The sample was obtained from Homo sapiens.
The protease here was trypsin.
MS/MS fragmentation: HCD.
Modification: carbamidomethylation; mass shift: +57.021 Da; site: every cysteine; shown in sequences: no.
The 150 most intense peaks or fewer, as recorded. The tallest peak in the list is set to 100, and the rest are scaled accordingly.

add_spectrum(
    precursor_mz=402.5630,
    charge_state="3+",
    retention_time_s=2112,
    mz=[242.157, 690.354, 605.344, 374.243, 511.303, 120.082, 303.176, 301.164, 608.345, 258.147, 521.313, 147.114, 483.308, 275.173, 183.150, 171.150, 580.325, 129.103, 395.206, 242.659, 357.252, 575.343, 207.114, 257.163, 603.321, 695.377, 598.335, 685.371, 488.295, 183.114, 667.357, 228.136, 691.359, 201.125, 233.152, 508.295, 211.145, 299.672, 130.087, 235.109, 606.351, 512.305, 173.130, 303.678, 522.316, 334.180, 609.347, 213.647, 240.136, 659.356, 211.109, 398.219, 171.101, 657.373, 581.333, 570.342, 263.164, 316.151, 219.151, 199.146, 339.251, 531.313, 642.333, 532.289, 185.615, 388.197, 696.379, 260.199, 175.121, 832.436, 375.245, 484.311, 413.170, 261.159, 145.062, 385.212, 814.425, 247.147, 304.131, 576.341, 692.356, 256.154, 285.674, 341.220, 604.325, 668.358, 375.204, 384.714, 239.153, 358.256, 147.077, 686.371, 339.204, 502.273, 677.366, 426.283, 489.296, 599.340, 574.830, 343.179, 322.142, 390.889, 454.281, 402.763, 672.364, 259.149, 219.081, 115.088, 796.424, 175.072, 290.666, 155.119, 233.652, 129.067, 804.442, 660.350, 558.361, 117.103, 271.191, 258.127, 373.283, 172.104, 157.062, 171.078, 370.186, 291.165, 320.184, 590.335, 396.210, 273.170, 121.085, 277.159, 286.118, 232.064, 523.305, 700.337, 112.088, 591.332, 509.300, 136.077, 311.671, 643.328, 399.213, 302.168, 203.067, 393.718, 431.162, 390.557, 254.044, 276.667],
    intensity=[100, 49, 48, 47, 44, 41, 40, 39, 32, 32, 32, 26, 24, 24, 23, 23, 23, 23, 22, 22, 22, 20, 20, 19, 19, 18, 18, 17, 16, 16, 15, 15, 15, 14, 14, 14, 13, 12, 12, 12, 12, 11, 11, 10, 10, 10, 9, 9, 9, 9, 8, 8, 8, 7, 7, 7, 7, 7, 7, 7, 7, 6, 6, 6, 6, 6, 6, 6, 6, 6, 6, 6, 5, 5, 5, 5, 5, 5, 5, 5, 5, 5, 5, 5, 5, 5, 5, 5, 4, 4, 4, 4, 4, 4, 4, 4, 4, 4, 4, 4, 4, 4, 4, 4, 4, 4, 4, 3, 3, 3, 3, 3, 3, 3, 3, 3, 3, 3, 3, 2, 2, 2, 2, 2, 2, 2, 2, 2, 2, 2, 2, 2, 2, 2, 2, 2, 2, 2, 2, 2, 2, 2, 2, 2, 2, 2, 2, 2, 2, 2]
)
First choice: GSRPLSSFVQK
Est. probability: 0.99
Modified residues: none; Chemical formula: C53H88N16O16; From protein: Nuclear envelope pore membrane protein POM 121C (POM121C, A8CG34); Taxon: Homo sapiens; Observed mass: 1204.667 Da
Fragment assignments: 112.09 is Imm-R-NH3, 120.08 is Imm-F, 121.09 is Imm-F isotope, 129.10 is y1-H2O+, 130.09 is y1-NH3+, 145.06 is b2+, 147.11 is y1+, 247.15 is b5-H2O++, 256.15 is b5++, 257.16 is y2-H2O+, 258.15 is y2-NH3+, 259.15 is y2-NH3+ isotope, 261.16 is y4++, 273.17 is a3+, 275.17 is y2+, 290.67 is b6-H2O++, 291.17 is b6-H2O++ isotope, 299.67 is b6++, 301.16 is b3+, 302.17 is b3+ isotope, 304.13 is internal-SSF-H2O, 322.14 is internal-SSF, 334.18 is b7-H2O++, 374.24 is y3+, 375.20 is internal-FVQ, 375.25 is y3+ isotope, 385.21 is internal-PLSS, 398.22 is b4+, 454.28 is internal-SRPL, 483.31 is a5+, 484.31 is a5+ isotope, 511.30 is b5+, 512.31 is b5+ isotope, 521.31 is y4+, 522.32 is y4+ isotope, 531.31 is y9++, 570.34 is a6+, 574.83 is y10++, 580.33 is b6-H2O+, 581.33 is b6-H2O+ isotope, 590.34 is y5-H2O+, 598.34 is b6+, 599.34 is b6+ isotope, 608.35 is y5+, 609.35 is y5+ isotope, 657.37 is a7+, 667.36 is b7-H2O+, 668.36 is b7-H2O+ isotope, 677.37 is y6-H2O+, 685.37 is b7+, 686.37 is b7+ isotope, 695.38 is y6+, 696.38 is y6+ isotope, 804.44 is a8+, 814.43 is b8-H2O+, 832.44 is b8+